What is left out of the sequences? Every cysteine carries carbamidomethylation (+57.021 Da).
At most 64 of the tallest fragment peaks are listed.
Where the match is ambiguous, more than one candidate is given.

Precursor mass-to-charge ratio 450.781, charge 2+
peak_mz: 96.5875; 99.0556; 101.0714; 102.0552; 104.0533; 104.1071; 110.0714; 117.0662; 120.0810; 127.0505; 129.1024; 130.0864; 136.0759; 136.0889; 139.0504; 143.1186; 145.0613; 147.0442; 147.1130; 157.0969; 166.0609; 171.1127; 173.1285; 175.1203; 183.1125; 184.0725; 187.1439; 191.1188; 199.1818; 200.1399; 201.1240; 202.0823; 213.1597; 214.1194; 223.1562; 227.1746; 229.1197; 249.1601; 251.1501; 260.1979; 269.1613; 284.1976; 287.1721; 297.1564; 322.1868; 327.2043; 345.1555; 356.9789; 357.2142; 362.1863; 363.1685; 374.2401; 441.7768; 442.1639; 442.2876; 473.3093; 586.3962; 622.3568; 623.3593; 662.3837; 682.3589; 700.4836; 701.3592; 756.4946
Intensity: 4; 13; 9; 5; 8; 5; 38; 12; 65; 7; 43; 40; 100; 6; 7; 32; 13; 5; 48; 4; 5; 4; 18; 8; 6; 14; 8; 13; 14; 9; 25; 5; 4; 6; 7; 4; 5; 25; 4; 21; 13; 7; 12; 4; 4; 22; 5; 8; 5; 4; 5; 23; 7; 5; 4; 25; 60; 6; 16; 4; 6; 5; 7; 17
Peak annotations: {"y1": 147.1130, "y2": 260.1979, "y3": 374.2401, "y4": 473.3093, "y5": 586.3962, "y7": 756.4946, "b2": 145.0613, "b3": 202.0823, "y1-H2O": 129.1024, "y1-NH3": 130.0864, "y3-NH3": 357.2142, "b2-H2O": 127.0505, "b3-H2O": 184.0725, "b4-H2O": 297.1564, "b7-H2O": 623.3593, "a2": 117.0662, "prec-H2O^2+": 441.7768, "int(GIL)": 284.1976, "int(LVN)": 327.2043}
Best match: GSGILVNLK
Probability correct: 99%
Modified residues: none
Elemental formula: C40H73N11O12
Calculated monoisotopic mass: 899.5440 Da
Matched intensity: 41%
Cleavages seen: 7 of 8
Measured neutral mass: 899.547 Da

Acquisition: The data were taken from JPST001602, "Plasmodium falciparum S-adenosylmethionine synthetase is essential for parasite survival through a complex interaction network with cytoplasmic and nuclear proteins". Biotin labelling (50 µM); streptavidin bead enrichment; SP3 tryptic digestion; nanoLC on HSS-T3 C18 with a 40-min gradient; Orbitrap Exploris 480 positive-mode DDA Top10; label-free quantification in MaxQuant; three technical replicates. Proteins were cut into peptides with trypsin. Precursors were fragmented using HCD.